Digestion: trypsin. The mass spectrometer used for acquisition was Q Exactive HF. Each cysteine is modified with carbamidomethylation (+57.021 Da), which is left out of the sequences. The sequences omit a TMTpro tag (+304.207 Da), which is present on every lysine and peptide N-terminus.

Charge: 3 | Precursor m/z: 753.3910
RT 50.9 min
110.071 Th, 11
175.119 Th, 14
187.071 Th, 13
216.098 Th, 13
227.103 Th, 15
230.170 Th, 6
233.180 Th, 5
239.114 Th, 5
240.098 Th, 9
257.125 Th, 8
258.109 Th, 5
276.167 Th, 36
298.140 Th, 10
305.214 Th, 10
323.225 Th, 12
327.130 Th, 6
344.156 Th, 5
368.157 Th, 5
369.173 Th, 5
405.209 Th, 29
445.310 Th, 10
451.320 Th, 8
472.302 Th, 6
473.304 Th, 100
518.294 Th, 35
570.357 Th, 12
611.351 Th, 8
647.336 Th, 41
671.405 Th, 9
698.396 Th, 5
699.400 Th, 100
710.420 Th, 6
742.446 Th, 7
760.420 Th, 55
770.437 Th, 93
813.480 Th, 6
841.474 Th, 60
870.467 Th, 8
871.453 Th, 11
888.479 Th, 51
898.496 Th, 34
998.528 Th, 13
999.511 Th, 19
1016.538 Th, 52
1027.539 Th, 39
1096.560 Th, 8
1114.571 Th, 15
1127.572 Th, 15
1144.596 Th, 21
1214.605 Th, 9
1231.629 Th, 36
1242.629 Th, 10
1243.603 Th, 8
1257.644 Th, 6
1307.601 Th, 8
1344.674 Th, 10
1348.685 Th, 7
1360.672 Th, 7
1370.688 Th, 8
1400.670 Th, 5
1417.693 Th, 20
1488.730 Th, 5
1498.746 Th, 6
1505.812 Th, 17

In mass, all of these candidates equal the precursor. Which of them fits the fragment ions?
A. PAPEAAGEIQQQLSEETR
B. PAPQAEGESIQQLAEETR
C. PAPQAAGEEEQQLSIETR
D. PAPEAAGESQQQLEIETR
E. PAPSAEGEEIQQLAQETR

D

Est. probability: 99%
Assigned peaks: 175.119 [y1], 276.167 [y2], 405.209 [y3], 518.294 [y4], 647.336 [y5], 760.420 [y6], 888.479 [y7], 1016.538 [y8], 1144.596 [y9], 1231.629 [y10], 1360.672 [y11], 1417.693 [y12], 1488.730 [y13], 473.304 [b2], 570.357 [b3], 699.400 [b4], 770.437 [b5], 841.474 [b6], 898.496 [b7], 1027.539 [b8], 1114.571 [b9], 1242.629 [b10], 1370.688 [b11], 1498.746 [b12], 870.467 [y7-H2O], 871.453 [y7-NH3], 998.528 [y8-H2O], 999.511 [y8-NH3], 1127.572 [y9-NH3], 1214.605 [y10-NH3], 1400.670 [y12-NH3], 1096.560 [b9-H2O], 445.310 [a2], 671.405 [a4], 742.446 [a5], 813.480 [a6], 187.071 [internal-GE], 216.098 [internal-SQ], 227.103 [internal-PE], 240.098 [internal-AGE-H2O], 257.125 [internal-QQ], 258.109 [internal-AGE], 298.140 [internal-APE], 344.156 [internal-SQQ], 305.214 [tag ion]